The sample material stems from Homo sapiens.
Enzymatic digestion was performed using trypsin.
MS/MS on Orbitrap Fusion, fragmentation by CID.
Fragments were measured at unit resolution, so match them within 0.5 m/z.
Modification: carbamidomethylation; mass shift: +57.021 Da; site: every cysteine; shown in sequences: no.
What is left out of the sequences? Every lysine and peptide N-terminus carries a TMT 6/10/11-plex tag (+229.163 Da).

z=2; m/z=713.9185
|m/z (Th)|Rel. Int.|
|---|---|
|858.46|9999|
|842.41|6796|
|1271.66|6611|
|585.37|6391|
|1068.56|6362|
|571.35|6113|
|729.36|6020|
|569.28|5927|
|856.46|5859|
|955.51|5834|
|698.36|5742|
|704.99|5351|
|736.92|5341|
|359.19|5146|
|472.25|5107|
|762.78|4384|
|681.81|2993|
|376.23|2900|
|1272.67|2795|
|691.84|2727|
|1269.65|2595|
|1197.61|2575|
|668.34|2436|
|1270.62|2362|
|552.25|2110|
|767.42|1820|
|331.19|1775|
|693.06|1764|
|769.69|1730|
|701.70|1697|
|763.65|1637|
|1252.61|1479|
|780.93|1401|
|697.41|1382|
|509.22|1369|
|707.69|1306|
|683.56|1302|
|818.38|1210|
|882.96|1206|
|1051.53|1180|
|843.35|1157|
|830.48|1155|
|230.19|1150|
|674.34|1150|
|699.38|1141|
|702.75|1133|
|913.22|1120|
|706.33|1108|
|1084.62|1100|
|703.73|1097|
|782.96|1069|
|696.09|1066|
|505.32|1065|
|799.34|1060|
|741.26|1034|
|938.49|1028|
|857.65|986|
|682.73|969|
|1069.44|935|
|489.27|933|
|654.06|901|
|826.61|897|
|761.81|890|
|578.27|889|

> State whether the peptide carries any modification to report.
None.

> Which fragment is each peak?
569.28 y5 | 729.36 y6 +C | 842.41 y7 +I | 955.51 y8 +L | 1068.56 y9 +L | 359.19 b1 +E | 585.37 b3 +LL | 698.36 b4 +I | 858.46 b5 +C | 1252.61 b9 | 552.25 y5-NH3 | 1051.53 y9-NH3 | 331.19 a1 | 830.48 a5 | 472.25 y4 or b2 | 704.99 p-H2O^2 | 699.38 b4 isotope | 843.35 y7 isotope | 1069.44 y9 isotope

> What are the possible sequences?
ELLICPPVTR (confident, 99%)

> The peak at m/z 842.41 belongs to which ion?
Ion y7 is the peak at m/z 842.41: the last 7 residues (ICPPVTR), charge 1+.

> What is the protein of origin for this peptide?
WD repeat-containing protein 7 (WDR7, Q9Y4E6), residues 322 to 331.

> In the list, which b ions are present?
b1, b3, b4, b5 and b9.

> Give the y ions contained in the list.
y5, y6, y7, y8 and y9.